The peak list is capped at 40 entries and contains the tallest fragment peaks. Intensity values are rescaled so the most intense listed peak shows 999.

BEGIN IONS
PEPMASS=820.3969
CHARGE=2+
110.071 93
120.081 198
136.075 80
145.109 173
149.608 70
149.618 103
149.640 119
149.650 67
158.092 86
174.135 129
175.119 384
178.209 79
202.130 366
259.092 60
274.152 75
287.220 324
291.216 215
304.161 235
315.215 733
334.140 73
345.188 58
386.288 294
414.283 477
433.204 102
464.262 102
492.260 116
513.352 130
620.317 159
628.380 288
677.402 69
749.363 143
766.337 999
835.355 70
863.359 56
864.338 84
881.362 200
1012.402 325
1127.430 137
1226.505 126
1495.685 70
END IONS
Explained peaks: 175.119 y1; 304.161 y2; 433.204 y3; 766.337 y6; 881.362 y7; 1012.402 y8; 1127.430 y9; 1226.505 y10; 202.130 b1; 315.215 b2; 414.283 b3; 513.352 b4; 628.380 b5; 158.092 y1-NH3; 863.359 y7-H2O; 864.338 y7-NH3; 174.135 a1; 287.220 a2; 386.288 a3; 259.092 EE internal; 334.140 GFE internal; 120.081 immonium F; 145.109 tag ion
Peptide: [iTRAQ4plex]-GLVVDMN[Deamidated]GFEEER
Assignment confidence: fairly high, 90%
Modified residues: an iTRAQ 4-plex tag on the N-terminus and deamidation on N7 | Formula: C67[13C]3H110N17[15N]O25S | Intensity explained: 78% | Bonds covered: 10 of 12 | From protein: Alanine--tRNA ligase, cytoplasmic (Aars1, Q8BGQ7) | Residues: 433-445 | Organism: Mus musculus | Order not shown by the fragments: G8-E10

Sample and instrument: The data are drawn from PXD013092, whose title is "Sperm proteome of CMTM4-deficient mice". Sample species: Mus musculus. Recorded for this sample: material: sperm; itraq mix: Cmtm4 knockout and wild type. The sample was digested using trypsin. Instrument = Q Exactive.